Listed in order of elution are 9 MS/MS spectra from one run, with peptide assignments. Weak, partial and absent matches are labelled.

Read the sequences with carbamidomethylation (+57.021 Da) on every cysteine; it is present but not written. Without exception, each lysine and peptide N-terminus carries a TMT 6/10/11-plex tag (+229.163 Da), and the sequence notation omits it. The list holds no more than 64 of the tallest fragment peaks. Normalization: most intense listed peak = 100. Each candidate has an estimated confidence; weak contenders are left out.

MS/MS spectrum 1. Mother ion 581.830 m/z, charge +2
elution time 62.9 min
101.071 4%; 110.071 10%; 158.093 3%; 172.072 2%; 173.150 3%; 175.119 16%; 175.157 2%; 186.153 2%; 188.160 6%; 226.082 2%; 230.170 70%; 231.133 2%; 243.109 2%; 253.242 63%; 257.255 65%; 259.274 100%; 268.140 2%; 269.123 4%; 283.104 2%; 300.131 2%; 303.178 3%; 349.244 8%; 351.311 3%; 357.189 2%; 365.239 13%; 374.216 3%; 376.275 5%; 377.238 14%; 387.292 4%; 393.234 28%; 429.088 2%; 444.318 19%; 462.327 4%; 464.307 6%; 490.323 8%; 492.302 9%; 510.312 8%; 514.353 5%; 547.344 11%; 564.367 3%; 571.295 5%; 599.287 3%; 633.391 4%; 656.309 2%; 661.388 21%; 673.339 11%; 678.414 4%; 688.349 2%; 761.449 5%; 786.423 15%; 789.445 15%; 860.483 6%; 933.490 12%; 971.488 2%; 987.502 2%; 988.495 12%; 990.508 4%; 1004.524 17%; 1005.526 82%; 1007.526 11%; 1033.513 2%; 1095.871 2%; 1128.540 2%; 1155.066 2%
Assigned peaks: 101.071 (immonium Q) | 158.093 (y1-NH3) | 175.119 (y1) | 230.170 (tag ion) | 303.178 (y2) | 349.244 (a1) | 357.189 (y3-NH3) | 374.216 (y3) | 377.238 (b1) | 462.327 (a2) | 490.323 (b2) | 547.344 (b3) | 599.287 (y5-NH3) | 633.391 (a4) | 656.309 (y6-NH3) | 661.388 (b4) | 673.339 (y6) | 761.449 (a5) | 786.423 (y7) | 789.445 (b5) | 860.483 (b6)
Peptide: FIGNQAQR
Confidence: very high
Could also be: -
Elemental formula: C48[13C]4H84N15[15N]O14 | Residues the ladder does not order: none

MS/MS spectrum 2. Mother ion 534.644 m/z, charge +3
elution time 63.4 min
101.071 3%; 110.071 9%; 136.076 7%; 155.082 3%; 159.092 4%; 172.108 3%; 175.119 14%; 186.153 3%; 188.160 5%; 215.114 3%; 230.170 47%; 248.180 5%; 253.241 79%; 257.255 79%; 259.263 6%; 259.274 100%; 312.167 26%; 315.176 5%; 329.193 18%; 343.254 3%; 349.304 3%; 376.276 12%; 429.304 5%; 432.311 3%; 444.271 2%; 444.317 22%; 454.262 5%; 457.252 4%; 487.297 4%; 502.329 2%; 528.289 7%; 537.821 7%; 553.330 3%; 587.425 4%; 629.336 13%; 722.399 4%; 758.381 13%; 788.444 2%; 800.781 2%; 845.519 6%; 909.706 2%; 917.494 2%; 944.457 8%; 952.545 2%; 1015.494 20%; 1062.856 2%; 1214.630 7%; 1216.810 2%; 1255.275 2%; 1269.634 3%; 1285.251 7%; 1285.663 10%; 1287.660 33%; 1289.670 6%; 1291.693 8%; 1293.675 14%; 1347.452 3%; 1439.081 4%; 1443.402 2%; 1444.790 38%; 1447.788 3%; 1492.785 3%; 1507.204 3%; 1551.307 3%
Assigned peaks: 101.071 (immonium Q) | 159.092 (immonium W) | 175.119 (y1) | 215.114 (y2-NH3) | 230.170 (tag ion) | 312.167 (y3-NH3) | 329.193 (y3) | 457.252 (y4) | 487.297 (b4²⁺) | 528.289 (y5) | 537.821 (b5²⁺) | 587.425 (b1) | 629.336 (y6) | 758.381 (y7) | 944.457 (y8) | 1015.494 (y9)
Peptide: KAWETAQPGR
Confidence: very high
Could also be: -
Elemental formula: C66[13C]8H118N18[15N]2O19 | Taxon: Mytilus galloprovincialis | Residues the ladder does not order: P8-G9

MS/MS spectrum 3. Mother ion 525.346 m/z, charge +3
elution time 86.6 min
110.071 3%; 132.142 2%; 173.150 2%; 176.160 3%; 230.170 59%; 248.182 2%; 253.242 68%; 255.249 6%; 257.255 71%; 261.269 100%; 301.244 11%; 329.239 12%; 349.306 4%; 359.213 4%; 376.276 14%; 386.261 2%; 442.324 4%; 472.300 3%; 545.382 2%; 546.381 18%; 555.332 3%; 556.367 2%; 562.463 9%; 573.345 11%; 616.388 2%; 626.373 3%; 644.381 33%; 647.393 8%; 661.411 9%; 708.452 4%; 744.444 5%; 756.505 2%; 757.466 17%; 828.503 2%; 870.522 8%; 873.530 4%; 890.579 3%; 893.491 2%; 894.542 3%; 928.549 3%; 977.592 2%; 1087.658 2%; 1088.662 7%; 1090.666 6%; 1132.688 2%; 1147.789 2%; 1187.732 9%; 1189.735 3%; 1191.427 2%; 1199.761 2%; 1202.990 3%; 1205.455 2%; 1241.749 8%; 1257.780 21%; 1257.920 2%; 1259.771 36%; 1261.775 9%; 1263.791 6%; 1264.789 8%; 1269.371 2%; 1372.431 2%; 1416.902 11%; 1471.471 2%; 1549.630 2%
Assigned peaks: 230.170 (tag ion) | 301.244 (a1) | 329.239 (b1) | 376.276 (y1) | 442.324 (b2) | 546.381 (y3) | 556.367 (b3) | 644.381 (y4-NH3) | 661.411 (y4)
Peptide: VINKDGIK
Confidence: very high
Could also be: -
Elemental formula: C63[13C]12H131N14[15N]3O18 | Taxon: Mytilus galloprovincialis | Residues the ladder does not order: G6-I7

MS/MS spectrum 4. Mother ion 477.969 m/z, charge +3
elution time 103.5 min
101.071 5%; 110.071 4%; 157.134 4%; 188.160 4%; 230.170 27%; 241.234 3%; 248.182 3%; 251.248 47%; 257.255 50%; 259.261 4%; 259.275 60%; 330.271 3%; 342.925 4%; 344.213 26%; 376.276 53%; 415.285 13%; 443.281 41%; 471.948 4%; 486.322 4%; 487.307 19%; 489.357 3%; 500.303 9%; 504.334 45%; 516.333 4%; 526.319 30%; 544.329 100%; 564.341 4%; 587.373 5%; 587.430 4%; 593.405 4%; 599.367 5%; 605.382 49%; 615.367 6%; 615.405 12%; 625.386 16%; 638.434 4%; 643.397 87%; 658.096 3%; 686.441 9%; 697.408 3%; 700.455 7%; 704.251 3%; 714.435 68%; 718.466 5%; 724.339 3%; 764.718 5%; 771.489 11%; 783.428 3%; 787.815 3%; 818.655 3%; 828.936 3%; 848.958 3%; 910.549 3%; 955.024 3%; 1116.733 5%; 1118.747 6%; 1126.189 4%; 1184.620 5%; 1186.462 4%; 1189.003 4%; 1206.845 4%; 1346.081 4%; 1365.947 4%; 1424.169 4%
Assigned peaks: 101.071 (immonium Q) | 230.170 (tag ion) | 344.213 (b1) | 376.276 (y1) | 415.285 (a2) | 443.281 (b2) | 486.322 (y2-H2O) | 487.307 (y2-NH3) | 504.334 (y2) | 516.333 (a3) | 526.319 (b3-H2O) | 544.329 (b3) | 587.373 (y3-H2O) | 605.382 (y3) | 615.405 (a4) | 625.386 (b4-H2O) | 643.397 (b4) | 686.441 (a5) | 697.408 (b5-NH3) | 700.455 (y4-H2O) | 714.435 (b5) | 718.466 (y4) | 771.489 (y5-H2O) | 910.549 (b7-H2O)
Peptide: NVTVALTQK
Confidence: very high
Could also be: -
Elemental formula: C58[13C]8H116N14[15N]2O18 | Taxon: Mytilus galloprovincialis | Residues the ladder does not order: none

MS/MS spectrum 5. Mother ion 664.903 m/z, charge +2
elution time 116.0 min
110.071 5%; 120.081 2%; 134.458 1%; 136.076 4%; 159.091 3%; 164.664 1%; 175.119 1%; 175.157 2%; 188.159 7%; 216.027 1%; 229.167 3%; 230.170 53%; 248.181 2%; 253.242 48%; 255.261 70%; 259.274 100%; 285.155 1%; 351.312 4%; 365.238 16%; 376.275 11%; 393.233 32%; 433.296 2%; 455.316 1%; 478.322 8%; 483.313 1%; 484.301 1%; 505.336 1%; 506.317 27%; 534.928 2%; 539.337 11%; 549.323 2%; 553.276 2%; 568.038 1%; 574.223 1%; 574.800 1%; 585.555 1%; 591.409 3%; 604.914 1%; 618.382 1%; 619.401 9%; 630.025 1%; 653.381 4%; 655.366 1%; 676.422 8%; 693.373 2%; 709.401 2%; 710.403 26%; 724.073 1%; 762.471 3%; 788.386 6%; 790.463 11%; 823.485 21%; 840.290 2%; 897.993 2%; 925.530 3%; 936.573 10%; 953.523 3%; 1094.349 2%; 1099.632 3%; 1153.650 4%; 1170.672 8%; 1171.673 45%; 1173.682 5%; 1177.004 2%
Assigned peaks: 136.076 (immonium Y) | 230.170 (tag ion) | 285.155 (internal IGN) | 365.238 (a1) | 376.275 (y1) | 393.233 (b1) | 478.322 (a2) | 506.317 (b2) | 539.337 (y2) | 591.409 (a3) | 619.401 (b3) | 653.381 (y3) | 676.422 (b4) | 693.373 (y4-NH3) | 710.403 (y4) | 762.471 (a5) | 790.463 (b5) | 823.485 (y5) | 925.530 (a6) | 936.573 (y6) | 953.523 (b6)
Peptide: YIIGNYK
Confidence: very high
Could also be: -
Elemental formula: C58[13C]8H103N11[15N]2O15 | Taxon: Mytilus galloprovincialis | Residues the ladder does not order: none

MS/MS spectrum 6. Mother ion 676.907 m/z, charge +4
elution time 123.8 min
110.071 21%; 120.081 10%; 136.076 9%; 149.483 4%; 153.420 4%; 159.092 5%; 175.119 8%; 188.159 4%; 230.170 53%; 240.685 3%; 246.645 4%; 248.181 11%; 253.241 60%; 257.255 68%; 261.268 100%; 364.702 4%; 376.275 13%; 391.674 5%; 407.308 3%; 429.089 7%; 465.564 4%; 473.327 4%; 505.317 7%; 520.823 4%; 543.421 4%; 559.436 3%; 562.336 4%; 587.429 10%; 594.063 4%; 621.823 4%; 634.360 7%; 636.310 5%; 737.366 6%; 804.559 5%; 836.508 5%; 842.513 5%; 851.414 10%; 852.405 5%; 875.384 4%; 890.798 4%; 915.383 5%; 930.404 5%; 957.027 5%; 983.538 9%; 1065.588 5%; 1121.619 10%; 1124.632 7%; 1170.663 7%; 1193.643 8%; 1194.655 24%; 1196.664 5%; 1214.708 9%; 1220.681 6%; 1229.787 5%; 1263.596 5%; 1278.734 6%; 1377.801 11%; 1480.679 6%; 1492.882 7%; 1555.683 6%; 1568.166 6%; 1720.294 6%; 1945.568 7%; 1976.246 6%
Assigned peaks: 159.092 (immonium W) | 230.170 (tag ion) | 376.275 (y1) | 505.317 (y2) | 559.436 (a1) | 587.429 (b1) | 634.360 (y3) | 1214.708 (b7) | 1278.734 (y6) | 1377.801 (y7)
Peptide: KPSSDQLIVTWKEEK
Confidence: high
Could also be: -
Elemental formula: C112[13C]16H210N24[15N]4O34 | Taxon: Mytilus galloprovincialis | Residues the ladder does not order: P2-L7, T10-K12

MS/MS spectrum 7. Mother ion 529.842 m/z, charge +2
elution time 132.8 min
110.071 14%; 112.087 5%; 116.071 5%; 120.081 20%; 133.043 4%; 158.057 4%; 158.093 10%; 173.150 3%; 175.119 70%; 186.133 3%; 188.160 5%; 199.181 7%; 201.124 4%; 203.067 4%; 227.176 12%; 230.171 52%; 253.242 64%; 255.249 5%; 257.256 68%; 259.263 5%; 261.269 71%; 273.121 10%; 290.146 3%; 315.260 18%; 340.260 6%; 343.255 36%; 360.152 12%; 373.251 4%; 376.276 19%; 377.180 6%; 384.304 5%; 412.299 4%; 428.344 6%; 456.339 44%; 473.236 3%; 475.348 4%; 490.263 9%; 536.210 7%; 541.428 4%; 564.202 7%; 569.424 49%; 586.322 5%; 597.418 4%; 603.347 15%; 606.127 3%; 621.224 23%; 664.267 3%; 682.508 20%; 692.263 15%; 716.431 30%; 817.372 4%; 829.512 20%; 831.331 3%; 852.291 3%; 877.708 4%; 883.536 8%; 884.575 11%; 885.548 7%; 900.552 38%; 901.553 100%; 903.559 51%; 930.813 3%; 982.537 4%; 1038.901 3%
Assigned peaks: 112.087 (immonium R-NH3) | 158.093 (y1-NH3) | 175.119 (y1) | 230.171 (tag ion) | 273.121 (y2-NH3) | 290.146 (y2) | 315.260 (a1) | 340.260 (internal ILL) | 343.255 (b1) | 360.152 (y3-NH3) | 377.180 (y3) | 428.344 (a2) | 456.339 (b2) | 473.236 (y4-NH3) | 490.263 (y4) | 541.428 (a3) | 569.424 (b3) | 586.322 (y5-NH3) | 603.347 (y5) | 682.508 (b4) | 716.431 (y6) | 884.575 (b6)
Peptide: LILLSDR
Confidence: very high
Could also be: -
Elemental formula: C45[13C]4H88N11[15N]O13 | Taxon: Mytilus galloprovincialis | Residues the ladder does not order: none

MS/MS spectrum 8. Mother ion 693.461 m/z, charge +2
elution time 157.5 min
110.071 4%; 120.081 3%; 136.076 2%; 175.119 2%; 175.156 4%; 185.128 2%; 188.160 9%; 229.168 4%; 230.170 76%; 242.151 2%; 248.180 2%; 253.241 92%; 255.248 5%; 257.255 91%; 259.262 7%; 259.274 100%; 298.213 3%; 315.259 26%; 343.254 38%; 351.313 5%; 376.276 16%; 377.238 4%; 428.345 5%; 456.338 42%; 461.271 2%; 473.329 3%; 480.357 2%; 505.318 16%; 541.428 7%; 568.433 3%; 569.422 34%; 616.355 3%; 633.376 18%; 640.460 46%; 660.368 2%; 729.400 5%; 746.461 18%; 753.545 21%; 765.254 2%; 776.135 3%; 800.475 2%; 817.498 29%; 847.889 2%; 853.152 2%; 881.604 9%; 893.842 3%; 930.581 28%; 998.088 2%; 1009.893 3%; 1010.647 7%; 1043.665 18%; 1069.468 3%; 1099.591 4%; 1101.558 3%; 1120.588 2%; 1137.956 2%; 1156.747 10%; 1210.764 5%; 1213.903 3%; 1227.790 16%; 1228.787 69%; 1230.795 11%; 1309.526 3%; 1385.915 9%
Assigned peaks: 230.170 (tag ion) | 298.213 (internal LLA) | 315.259 (a1) | 343.254 (b1) | 376.276 (y1) | 428.345 (a2) | 456.338 (b2) | 505.318 (y2) | 541.428 (a3) | 569.422 (b3) | 616.355 (y3-NH3) | 633.376 (y3) | 640.460 (b4) | 746.461 (y4) | 753.545 (b5) | 800.475 (y5-NH3) | 817.498 (y5) | 881.604 (b6) | 930.581 (y6) | 1010.647 (b7) | 1043.665 (y7) | 1385.915 (precursor)
Peptide: LLLAIQEK
Confidence: moderate
Could also be: -

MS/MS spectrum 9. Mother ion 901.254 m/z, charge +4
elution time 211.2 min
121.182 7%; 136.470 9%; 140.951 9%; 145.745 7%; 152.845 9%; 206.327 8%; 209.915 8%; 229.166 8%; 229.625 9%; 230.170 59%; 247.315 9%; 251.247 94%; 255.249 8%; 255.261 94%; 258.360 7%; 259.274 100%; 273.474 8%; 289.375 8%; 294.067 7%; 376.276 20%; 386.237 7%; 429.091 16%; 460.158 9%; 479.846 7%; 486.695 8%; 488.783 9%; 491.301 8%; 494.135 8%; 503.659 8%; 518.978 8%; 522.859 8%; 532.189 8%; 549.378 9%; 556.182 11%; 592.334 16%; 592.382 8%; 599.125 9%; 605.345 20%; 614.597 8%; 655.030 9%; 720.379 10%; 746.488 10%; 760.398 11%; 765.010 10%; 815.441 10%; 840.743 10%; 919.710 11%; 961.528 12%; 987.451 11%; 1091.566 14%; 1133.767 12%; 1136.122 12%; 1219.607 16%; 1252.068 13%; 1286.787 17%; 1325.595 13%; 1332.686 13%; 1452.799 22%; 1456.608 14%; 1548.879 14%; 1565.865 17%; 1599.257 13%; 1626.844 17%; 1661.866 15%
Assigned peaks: 230.170 (tag ion) | 376.276 (y1) | 491.301 (y2) | 592.334 (b3) | 605.345 (y3) | 720.379 (b4) | 961.528 (b6) | 1219.607 (b8) | 1332.686 (b9) | 1452.799 (y8) | 1548.879 (y9-NH3) | 1565.865 (y9)
Peptide: FSQQQLEELKEAFIIFDKDNDK
Confidence: high
Could also be: -
Elemental formula: C153[13C]16H265N33[15N]4O48 | Residues the ladder does not order: F1-Q3, Q5-L6, K10-F13, I15-D19

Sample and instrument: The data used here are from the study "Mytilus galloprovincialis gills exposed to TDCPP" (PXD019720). Organism(s): Mytilus galloprovincialis. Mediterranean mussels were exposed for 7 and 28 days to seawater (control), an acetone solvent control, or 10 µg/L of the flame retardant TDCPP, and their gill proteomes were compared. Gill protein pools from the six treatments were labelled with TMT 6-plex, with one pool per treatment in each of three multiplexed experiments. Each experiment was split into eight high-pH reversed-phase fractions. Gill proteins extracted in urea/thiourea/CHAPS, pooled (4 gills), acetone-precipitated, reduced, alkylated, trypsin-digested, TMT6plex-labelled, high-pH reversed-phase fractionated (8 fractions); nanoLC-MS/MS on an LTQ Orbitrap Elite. Sample details: run type: fraction series; material: gills; mixed conditions: control, solvent control (acetone) and TDCPP 10 µg/L at 7 and 28 days; extract: high pH reversed-phase peptide fraction; fraction: fraction 7. The digestion used trypsin. Analysis was carried out on LTQ Orbitrap Elite.